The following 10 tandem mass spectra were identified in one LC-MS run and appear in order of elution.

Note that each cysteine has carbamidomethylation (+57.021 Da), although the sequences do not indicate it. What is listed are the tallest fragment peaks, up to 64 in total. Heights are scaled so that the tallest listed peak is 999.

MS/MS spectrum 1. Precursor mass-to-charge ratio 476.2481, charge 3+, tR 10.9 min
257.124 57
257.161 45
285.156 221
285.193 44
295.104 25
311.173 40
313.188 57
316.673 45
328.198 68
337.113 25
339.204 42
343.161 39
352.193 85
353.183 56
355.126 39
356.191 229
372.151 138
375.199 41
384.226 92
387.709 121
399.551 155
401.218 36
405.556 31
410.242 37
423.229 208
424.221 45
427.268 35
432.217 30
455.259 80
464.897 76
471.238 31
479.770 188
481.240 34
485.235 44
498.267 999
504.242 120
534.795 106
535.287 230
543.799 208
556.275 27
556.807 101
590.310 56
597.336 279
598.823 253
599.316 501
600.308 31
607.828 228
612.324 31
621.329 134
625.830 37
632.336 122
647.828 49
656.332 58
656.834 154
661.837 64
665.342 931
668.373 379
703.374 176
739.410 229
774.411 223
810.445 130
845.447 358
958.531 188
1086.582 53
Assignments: 556.807 [y10^2]; 621.329 [y11^2]; 656.834 [y12^2]; 612.324 [y11-H2O^2]; 432.217 [b8-NH3^2]
Leading candidate: NAEARPQLEEAAK [90%]
Modifications: none
Error: +0.9 ppm
Cleavages seen: 3 of 12
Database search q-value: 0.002
From protein: MJ0042 family finger-like domain/tetratricopeptide repeat protein (MXAN_1942, Q1DAZ3)
Apparently also in the isolation window: AAAAAVPPER (2+), giving 285.156 [b4]; 356.191 [b5]; 401.218 [y3]; 455.259 [b6]; 498.267 [y4]; 597.336 [y5]; 668.373 [y6]; 739.410 [y7]; 810.445 [y8]

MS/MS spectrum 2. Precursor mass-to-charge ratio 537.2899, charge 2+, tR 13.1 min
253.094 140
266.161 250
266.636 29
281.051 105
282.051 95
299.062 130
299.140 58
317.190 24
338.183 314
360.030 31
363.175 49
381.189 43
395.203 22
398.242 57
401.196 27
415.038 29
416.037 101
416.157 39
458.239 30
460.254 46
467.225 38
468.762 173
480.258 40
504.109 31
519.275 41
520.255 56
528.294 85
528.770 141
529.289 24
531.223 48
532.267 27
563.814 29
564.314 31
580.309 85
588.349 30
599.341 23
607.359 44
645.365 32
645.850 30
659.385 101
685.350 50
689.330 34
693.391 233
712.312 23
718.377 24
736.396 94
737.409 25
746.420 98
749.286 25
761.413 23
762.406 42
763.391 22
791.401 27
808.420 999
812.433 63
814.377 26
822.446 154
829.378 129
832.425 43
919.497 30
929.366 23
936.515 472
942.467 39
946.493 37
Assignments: 338.183 [y2]; 467.225 [y3]; 580.309 [y4]; 693.391 [y5]; 808.420 [y6]; 936.515 [y7]; 468.762 [y7^2]; 266.161 [b2]; 381.189 [b3]; 607.359 [b5]; 736.396 [b6]; 791.401 [y6-NH3]; 919.497 [y7-NH3]; 363.175 [b3-H2O]
Leading candidate: HKDLLEYR [99%]
Modifications: none
Error: -1.2 ppm
Cleavages seen: 6 of 7
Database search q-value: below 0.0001
From protein: Succinate--CoA ligase [ADP-forming] subunit beta (sucC, Q1D6I9)

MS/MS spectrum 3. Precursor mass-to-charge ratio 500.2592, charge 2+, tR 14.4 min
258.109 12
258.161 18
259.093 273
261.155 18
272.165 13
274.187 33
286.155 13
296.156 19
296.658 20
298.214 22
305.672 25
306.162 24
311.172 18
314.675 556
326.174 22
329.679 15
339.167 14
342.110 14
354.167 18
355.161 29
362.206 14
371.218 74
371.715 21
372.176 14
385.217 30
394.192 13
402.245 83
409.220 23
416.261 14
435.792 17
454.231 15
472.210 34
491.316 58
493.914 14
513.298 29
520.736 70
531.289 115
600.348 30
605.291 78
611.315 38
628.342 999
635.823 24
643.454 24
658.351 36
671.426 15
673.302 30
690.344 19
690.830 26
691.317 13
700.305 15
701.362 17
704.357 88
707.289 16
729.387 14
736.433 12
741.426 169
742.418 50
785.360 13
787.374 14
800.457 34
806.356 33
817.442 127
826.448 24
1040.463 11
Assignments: 274.187 [y2]; 402.245 [y3]; 531.289 [y4]; 628.342 [y5]; 314.675 [y5^2]; 741.426 [y6]; 371.218 [y6^2]; 259.093 [b2]; 372.176 [b3]; 385.217 [y3-NH3]; 611.315 [y5-NH3]; 305.672 [y5-H2O^2]; 306.162 [y5-NH3^2]; 354.167 [b3-H2O]; 258.109 [int EQ]; 355.161 [int PEQ]; 454.231 [int PEQV]
Leading candidate: EELPEQVR [99%]
Modifications: none
Error: +0.6 ppm
Cleavages seen: 5 of 7
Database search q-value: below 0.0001
From protein: Serine/threonine protein kinase (MXAN_6183, Q1CZ59)
Apparently also in the isolation window: VWGDPHVDESDGGK (3+), giving 261.155 [y3]; 286.155 [b2]; 707.289 [y7]; 806.356 [y8]; 1040.463 [y10]

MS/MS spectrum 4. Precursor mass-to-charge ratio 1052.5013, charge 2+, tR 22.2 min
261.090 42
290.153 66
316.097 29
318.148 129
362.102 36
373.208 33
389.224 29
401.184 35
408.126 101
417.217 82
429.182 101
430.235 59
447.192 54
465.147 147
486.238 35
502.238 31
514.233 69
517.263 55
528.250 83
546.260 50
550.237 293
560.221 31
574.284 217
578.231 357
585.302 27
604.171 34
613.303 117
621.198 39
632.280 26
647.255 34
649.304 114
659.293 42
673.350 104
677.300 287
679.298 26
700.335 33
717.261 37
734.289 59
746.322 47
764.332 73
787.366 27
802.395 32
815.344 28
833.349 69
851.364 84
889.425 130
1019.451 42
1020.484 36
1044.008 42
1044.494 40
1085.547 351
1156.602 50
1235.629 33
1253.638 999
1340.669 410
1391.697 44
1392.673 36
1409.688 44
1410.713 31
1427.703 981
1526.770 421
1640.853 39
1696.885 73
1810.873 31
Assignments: 373.208 [y3]; 430.235 [y4]; 517.263 [y5]; 574.284 [y6]; 673.350 [y7]; 802.395 [y8]; 889.425 [y9]; 1085.547 [y11]; 1253.638 [y13]; 1340.669 [y14]; 1427.703 [y15]; 1526.770 [y16]; 1696.885 [y18]; 261.090 [b2]; 408.126 [b3]; 465.147 [b4]; 578.231 [b5]; 677.300 [b6]; 764.332 [b7]; 851.364 [b8]; 1019.451 [b10]; 486.238 [y10-NH3^2]; 1235.629 [y13-H2O]; 1409.688 [y15-H2O]; 514.233 [b5-CH4SO]; 560.221 [b5-H2O]; 613.303 [b6-CH4SO]; 659.293 [b6-H2O]; 700.335 [b7-CH4SO]; 746.322 [b7-H2O]; 787.366 [b8-CH4SO]; 833.349 [b8-H2O]; 550.237 [a5]; 649.304 [a6]; 318.148 [int M(ox)GL]; 417.217 [int M(ox)GLV]; 447.192 [int EM(ox)GL]
Leading candidate: MEM(ox)GLVSSPAPVSEVGSGPEK [95%] / M(ox)EMGLVSSPAPVSEVGSGPEK [5%]
Same sequence; the site is what is uncertain.
Modifications: oxidation on M3
Error: +0.8 ppm
Cleavages seen: 15 of 20
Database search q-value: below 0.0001
From protein: PspA/IM30 family protein (MXAN_5703, Q1D0I2)

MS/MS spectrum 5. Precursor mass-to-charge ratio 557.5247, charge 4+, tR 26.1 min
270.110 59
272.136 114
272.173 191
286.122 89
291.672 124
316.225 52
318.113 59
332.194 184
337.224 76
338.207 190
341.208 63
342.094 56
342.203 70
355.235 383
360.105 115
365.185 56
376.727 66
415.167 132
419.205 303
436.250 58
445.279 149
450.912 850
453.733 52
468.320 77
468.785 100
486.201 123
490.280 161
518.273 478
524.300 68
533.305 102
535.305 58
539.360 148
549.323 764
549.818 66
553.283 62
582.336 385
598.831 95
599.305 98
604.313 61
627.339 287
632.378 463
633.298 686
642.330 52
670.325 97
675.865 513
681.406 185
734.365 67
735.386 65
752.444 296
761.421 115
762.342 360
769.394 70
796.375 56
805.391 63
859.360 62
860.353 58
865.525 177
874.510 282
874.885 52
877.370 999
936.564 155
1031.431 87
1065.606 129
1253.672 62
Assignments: 332.194 [y3]; 445.279 [y4]; 582.336 [y5]; 291.672 [y5^2]; 681.406 [y6]; 341.208 [y6^2]; 752.444 [y7]; 376.727 [y7^2]; 865.525 [y8]; 936.564 [y9]; 468.785 [y9^2]; 1065.606 [y10]; 533.305 [y10^2]; 598.831 [y11^2]; 1253.672 [y12]; 627.339 [y12^2]; 675.865 [y13^2]; 450.912 [y13^3]; 272.136 [b2]; 419.205 [b3]; 518.273 [b4]; 633.298 [b5]; 762.342 [b6]; 877.370 [b7]; 524.300 [y10-H2O^2]; 859.360 [b7-H2O]; 490.280 [a4]; 270.110 [int DPG]; 286.122 [int PGM]; 318.113 [int GME]; 342.094 [int DED-H2O]; 355.235 [int ALAV]; 360.105 [int DED]; 415.167 [int PGME]; 486.201 [int PGMEA]
Leading candidate: RDFVDEDPGMEALAVHINAK [99%]
Modifications: none
Error: -1.9 ppm
Cleavages seen: 16 of 19
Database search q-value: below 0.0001
From protein: exoribonuclease II (MXAN_0024, Q1DGB6)

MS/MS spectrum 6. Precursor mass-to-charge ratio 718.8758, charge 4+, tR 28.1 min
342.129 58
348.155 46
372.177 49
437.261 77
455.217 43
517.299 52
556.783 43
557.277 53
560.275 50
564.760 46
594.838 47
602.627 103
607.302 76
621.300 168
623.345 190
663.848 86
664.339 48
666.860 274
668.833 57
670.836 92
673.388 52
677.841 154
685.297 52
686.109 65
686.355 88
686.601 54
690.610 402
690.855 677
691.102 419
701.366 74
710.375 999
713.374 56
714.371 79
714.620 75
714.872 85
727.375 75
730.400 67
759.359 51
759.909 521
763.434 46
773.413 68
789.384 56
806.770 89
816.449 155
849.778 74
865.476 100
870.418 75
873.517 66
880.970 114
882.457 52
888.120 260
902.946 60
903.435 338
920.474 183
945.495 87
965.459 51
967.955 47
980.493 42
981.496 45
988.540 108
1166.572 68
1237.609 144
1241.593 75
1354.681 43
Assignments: 517.299 [y5]; 873.517 [y8]; 437.261 [y8^2]; 988.540 [y9]; 594.838 [y11^2]; 623.345 [y12^2]; 666.860 [y13^2]; 710.375 [y14^2]; 759.909 [y15^2]; 816.449 [y16^2]; 880.970 [y17^2]; 945.495 [y18^2]; 806.770 [y23^3]; 849.778 [y24^3]; 888.120 [y25^3]; 920.474 [y26^3]; 690.610 [y26^4]; 455.217 [b4]; 685.297 [b6]; 870.418 [b8]; 556.783 [b10^2]; 1241.593 [b11]; 621.300 [b11^2]; 1354.681 [b12]; 677.841 [b12^2]; 727.375 [b13^2]; 701.366 [y14-H2O^2]; 668.833 [b12-H2O^2]; 714.371 [precursor-H2O^4]; 714.620 [precursor-NH3^4]; 342.129 [int PDE]; 372.177 [int IEE]; 690.855 [y26^4 iso1]; 691.102 [y26^4 iso2]; 714.872 [precursor-NH3^4 iso1]
Leading candidate: LPDETEGKIEELVSSGSIDSIRPTATK [99%]
Modifications: none
Error: +1.0 ppm
Cleavages seen: 17 of 26
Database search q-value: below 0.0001
From protein: Phosphoglucosamine mutase (glmM, Q1D498)

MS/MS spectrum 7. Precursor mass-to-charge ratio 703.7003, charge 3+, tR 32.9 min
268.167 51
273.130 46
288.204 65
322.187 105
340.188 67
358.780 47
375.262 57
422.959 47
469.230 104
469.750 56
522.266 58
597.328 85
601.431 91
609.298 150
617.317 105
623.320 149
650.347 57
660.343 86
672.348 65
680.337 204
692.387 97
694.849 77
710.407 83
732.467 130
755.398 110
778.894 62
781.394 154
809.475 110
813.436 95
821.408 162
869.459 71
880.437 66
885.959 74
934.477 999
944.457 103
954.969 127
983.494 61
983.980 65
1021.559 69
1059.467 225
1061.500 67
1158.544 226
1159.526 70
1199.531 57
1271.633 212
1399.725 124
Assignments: 322.187 [y2]; 522.266 [y4]; 609.298 [y5]; 680.337 [y6]; 781.394 [y7]; 944.457 [y8]; 1059.467 [y9]; 1158.544 [y10]; 1271.633 [y11]; 1399.725 [y12]; 885.959 [y15^2]; 934.477 [y16^2]; 623.320 [y16^3]; 821.408 [b15-NH3^2]; 340.188 [int PEL]; 469.230 [int PELE]; 597.328 [int PELEK]; 710.407 [int PELEKL]
Leading candidate: IQPELEKLVDYTASAEFR [99%]
Modifications: none
Error: +0.0 ppm
Cleavages seen: 12 of 17
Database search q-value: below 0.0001
From protein: Fic family protein (MXAN_2985, Q1D829)

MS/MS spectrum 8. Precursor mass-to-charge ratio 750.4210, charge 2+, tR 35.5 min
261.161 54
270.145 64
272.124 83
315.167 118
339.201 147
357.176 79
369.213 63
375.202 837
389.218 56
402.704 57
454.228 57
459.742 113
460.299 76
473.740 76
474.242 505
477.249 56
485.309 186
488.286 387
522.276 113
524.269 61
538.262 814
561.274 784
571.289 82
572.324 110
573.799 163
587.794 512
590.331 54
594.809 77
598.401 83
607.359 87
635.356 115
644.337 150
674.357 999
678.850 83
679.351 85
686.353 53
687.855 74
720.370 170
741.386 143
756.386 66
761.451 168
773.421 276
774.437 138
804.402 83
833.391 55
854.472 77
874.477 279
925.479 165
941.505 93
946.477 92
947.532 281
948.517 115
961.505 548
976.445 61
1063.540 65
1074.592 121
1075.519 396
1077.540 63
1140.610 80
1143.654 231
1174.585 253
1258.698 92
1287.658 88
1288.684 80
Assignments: 485.309 [y5]; 598.401 [y6]; 761.451 [y7]; 947.532 [y8]; 1143.654 [y10]; 572.324 [y10^2]; 1258.698 [y11]; 357.176 [b4]; 454.228 [b5]
Leading candidate: AAVDPVWYLPGIAK [90%]
Modifications: none
Error: +6.0 ppm
Cleavages seen: 7 of 13
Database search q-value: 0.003
From protein: GTP cyclohydrolase II (MXAN_0122, Q1DG18)
Apparently also in the isolation window: VGDPQQHALEVLSTVLSGQGGR (3+), giving 272.124 [b3]; 474.242 [y5]; 561.274 [y6]; 674.357 [y7]; 773.421 [y8]; 833.391 [b8]; 874.477 [y9]; 946.477 [b9]; 961.505 [y10]; 1074.592 [y11]; 1075.519 [b10]; 1174.585 [b11]; 1287.658 [b12]

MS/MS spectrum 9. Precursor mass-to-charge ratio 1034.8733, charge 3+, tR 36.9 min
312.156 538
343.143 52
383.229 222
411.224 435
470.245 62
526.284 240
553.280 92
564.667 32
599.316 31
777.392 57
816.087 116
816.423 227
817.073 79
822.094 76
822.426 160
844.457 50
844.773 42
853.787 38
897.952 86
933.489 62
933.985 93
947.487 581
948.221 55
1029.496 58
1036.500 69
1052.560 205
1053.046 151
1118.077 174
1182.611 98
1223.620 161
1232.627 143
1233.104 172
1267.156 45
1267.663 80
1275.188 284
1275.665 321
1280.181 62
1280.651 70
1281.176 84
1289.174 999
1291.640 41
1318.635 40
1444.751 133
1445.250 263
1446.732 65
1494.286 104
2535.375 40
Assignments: 526.284 [y5]; 897.952 [b18^2]; 947.487 [b19^2]; 1052.560 [b21^2]; 1118.077 [b22^2]; 1232.627 [b24^2]; 1289.174 [b25^2]; 1444.751 [b28^2]; 1494.286 [b29^2]; 312.156 [y3-H2O]; 411.224 [y4-H2O]; 1223.620 [b24-H2O^2]; 1280.181 [b25-H2O^2]; 1280.651 [b25-NH3^2]; 470.245 [int PLMQ]; 1445.250 [b28^2 iso1]
Leading candidate: SGGAEGGRPALMRPTDLQVPLMQTIPVDVP [90%]
Modifications: none
Error: -0.7 ppm
Cleavages seen: 8 of 29
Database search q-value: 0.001
From protein: Uncharacterized protein (MXAN_7271, Q1CW39)

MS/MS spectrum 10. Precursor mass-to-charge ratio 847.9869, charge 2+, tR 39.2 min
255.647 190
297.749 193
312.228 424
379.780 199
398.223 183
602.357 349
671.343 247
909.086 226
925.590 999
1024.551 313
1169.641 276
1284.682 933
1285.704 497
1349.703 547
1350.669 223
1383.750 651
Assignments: 602.357 [y6]; 925.590 [y9]; 1169.641 [y11]; 1284.682 [y12]; 1383.750 [y13]; 312.228 [b3]
Leading candidate: VLVVDDEPLLASVLGR [90%]
Modifications: none
Error: -1.3 ppm
Cleavages seen: 5 of 15
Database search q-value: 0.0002
From protein: histidine kinase (MXAN_0314, Q1DFH9)

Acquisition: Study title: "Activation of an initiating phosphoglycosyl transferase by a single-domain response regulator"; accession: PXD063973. Organism of origin: Myxococcus xanthus DK 1622. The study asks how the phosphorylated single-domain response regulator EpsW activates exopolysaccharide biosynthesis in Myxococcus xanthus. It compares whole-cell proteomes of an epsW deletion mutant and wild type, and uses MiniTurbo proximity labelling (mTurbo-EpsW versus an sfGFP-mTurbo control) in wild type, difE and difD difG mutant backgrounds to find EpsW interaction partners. Experimental condition: strain: DK1622 background; material: cells. Protein digestion was performed with trypsin. Which instrument and fragmentation? Orbitrap Exploris 480 and HCD.